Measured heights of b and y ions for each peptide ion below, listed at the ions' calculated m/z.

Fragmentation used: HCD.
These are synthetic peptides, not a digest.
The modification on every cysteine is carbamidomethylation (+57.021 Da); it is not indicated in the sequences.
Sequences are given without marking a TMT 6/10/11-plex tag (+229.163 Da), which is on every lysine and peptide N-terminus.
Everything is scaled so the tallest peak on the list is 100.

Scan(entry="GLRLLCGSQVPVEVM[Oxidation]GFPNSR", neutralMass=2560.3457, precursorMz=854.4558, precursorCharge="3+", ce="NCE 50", msms=[(175.119, 94, "y1"), (237.127, 4, "y4^2"), (262.151, 27, "y2"), (278.692, 45, "b3^2"), (287.192, 47, "b1"), (335.234, 8, "b4^2"), (376.194, 8, "y3"), (391.776, 10, "b5^2"), (400.276, 55, "b2"), (471.791, 16, "b6^2"), (473.247, 82, "y4"), (500.302, 22, "b7^2"), (543.818, 35, "b8^2"), (556.377, 33, "b3"), (607.847, 100, "b9^2"), (620.315, 16, "y5"), (657.382, 20, "b10^2"), (669.461, 10, "b4"), (677.337, 63, "y6"), (705.908, 4, "b11^2"), (782.545, 10, "b5"), (942.576, 4, "b6"), (999.597, 16, "b7"), (1086.629, 51, "b8"), (1214.688, 35, "b9"), (1313.756, 6, "b10")])

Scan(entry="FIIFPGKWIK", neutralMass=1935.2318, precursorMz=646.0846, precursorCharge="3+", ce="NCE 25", msms=[(376.276, 34, "y1"), (377.239, 47, "b1"), (489.360, 16, "y2"), (490.323, 37, "b2"), (516.852, 8, "y4^2"), (545.363, 5, "y5^2"), (593.889, 100, "y6^2"), (603.407, 35, "b3"), (631.407, 45, "b7^2"), (667.423, 57, "y7^2"), (675.439, 23, "y3"), (723.966, 70, "y8^2"), (750.475, 35, "b4"), (780.508, 75, "y9^2"), (904.549, 5, "b6"), (1186.771, 6, "y6")])

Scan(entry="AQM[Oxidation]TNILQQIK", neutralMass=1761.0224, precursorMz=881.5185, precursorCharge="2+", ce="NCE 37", msms=[(301.207, 60, "b1"), (376.276, 100, "y1"), (429.266, 56, "b2"), (486.326, 1, "y6^2"), (489.360, 45, "y2"), (576.301, 7, "b3"), (617.418, 37, "y3"), (677.349, 3, "b4"), (745.477, 31, "y4"), (791.392, 14, "b5"), (858.561, 31, "y5"), (904.476, 10, "b6"), (971.645, 8, "y6"), (1017.560, 6, "b7"), (1085.688, 23, "y7"), (1145.619, 4, "b8"), (1186.736, 8, "y8"), (1273.677, 3, "b9"), (1386.761, 1, "b10")])

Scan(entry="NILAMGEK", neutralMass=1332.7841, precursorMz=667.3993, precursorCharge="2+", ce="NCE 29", msms=[(344.213, 68, "b1"), (376.276, 58, "y1"), (457.297, 100, "b2"), (505.318, 11, "y2"), (562.340, 57, "y3"), (570.381, 82, "b3"), (641.418, 74, "b4"), (693.380, 62, "y4"), (764.417, 78, "y5"), (772.459, 38, "b5"), (829.480, 7, "b6"), (877.501, 72, "y6"), (958.523, 26, "b7"), (990.586, 24, "y7")])

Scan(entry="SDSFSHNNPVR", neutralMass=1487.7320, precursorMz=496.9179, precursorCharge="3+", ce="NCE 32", msms=[(175.119, 59, "y1"), (368.696, 34, "y6^2"), (371.240, 56, "y3"), (445.714, 23, "b6^2"), (485.283, 59, "y4"), (502.735, 39, "b7^2"), (519.261, 23, "b3"), (559.757, 41, "b8^2"), (599.326, 100, "y5"), (666.330, 30, "b4"), (736.385, 19, "y6"), (753.362, 42, "b5")])

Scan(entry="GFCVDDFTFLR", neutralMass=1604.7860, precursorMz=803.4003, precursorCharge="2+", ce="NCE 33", msms=[(175.119, 51, "y1"), (287.192, 17, "b1"), (288.203, 6, "y2"), (434.260, 14, "b2"), (435.271, 6, "y3"), (536.319, 4, "y4"), (586.774, 5, "y9^2"), (594.291, 17, "b3"), (683.388, 100, "y5"), (693.359, 12, "b4"), (798.414, 58, "y6"), (808.386, 58, "b5"), (913.441, 7, "y7"), (923.413, 82, "b6"), (1012.510, 7, "y8"), (1070.481, 11, "b7"), (1171.529, 12, "b8"), (1172.541, 12, "y9"), (1318.598, 9, "b9"), (1319.609, 10, "y10"), (1431.682, 6, "b10")])

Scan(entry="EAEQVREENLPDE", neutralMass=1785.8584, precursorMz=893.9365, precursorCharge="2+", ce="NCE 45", msms=[(148.060, 4, "y1"), (263.087, 27, "y2"), (359.213, 67, "b1"), (360.140, 52, "y3"), (430.250, 40, "b2"), (471.764, 16, "b6^2"), (473.224, 4, "y4"), (536.285, 5, "b7^2"), (559.292, 76, "b3"), (600.807, 23, "b8^2"), (657.828, 30, "b9^2"), (687.351, 100, "b4"), (714.370, 2, "b10^2"), (786.419, 33, "b5"), (820.410, 4, "b12^2"), (942.521, 2, "b6"), (1001.453, 3, "y8"), (1100.522, 3, "y9"), (1200.606, 2, "b8"), (1228.580, 3, "y10"), (1314.649, 4, "b9"), (1428.660, 3, "y12")])

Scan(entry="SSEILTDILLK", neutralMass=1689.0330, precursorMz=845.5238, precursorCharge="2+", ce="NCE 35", msms=[(317.202, 30, "b1"), (376.276, 100, "y1"), (404.234, 15, "b2"), (489.360, 48, "y2"), (533.277, 61, "b3"), (602.444, 29, "y3"), (646.361, 40, "b4"), (715.528, 38, "y4"), (759.445, 24, "b5"), (830.555, 12, "y5"), (860.493, 9, "b6"), (931.603, 15, "y6"), (975.520, 32, "b7"), (1044.687, 11, "y7"), (1088.604, 12, "b8"), (1157.771, 4, "y8"), (1201.688, 8, "b9"), (1314.772, 2, "b10")])

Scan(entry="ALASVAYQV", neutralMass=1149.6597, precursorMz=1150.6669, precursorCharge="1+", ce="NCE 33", msms=[(246.145, 4, "y2"), (301.207, 33, "b1"), (409.208, 2, "y3"), (414.291, 47, "b2"), (485.328, 57, "b3"), (572.361, 98, "b4"), (671.429, 74, "b5"), (742.466, 100, "b6"), (905.529, 39, "b7"), (1033.588, 22, "b8")])

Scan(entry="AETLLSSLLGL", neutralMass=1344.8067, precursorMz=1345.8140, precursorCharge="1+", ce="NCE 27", msms=[(430.250, 8, "b2"), (531.298, 9, "b3"), (644.382, 30, "b4"), (757.466, 56, "b5"), (844.498, 36, "b6"), (931.530, 36, "b7"), (1044.614, 56, "b8"), (1157.698, 100, "b9"), (1214.719, 49, "b10")])